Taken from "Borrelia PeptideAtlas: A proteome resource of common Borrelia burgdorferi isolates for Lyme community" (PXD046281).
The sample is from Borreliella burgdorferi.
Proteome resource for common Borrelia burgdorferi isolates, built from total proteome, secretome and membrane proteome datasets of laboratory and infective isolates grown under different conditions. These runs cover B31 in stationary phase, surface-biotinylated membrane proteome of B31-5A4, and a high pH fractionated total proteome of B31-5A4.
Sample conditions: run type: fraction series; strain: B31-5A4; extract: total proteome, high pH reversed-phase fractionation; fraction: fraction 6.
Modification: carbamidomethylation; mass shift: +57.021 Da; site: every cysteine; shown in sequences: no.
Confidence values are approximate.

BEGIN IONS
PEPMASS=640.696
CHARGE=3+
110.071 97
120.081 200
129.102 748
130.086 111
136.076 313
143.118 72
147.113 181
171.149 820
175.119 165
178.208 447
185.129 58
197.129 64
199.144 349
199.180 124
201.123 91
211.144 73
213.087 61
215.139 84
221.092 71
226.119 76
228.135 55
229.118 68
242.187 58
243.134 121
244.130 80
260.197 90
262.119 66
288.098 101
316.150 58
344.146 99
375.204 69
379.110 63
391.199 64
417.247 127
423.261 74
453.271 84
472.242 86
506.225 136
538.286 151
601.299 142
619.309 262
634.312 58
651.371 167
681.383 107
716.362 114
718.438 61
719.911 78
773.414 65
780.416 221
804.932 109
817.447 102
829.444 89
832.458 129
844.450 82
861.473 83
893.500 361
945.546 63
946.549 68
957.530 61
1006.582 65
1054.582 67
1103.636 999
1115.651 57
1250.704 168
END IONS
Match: VVLN(deam)DKFPIIEIDYLK [99%]
Calculated mass: 1919.0656 Da
Peak identities: {"immonium F": 120.081, "y1-H2O": 129.102, "y1-NH3": 130.086, "immonium Y": 136.076, "y1": 147.113, "a2": 171.149, "b2": 199.144, "int. LN(deam)-CO": 201.123, "int. PI": 211.144, "int. IE-CO": 215.139, "int. LN(deam)": 229.118, "y2-H2O": 242.187, "int. IE": 243.134, "int. DK": 244.130, "y2": 260.197, "int. LN(deam)D": 344.146, "int. DKF": 391.199, "y3": 423.261, "int. PIIE": 453.271, "int. LN(deam)DK": 472.242, "int. N(deam)DKF": 506.225, "y4": 538.286, "y5": 651.371, "y11-NH3^2+": 681.383, "y6": 780.416, "y13^2+": 804.932, "b7": 817.447, "y14^2+": 861.473, "y7": 893.500, "y8": 1006.582, "y9": 1103.636, "y10": 1250.704}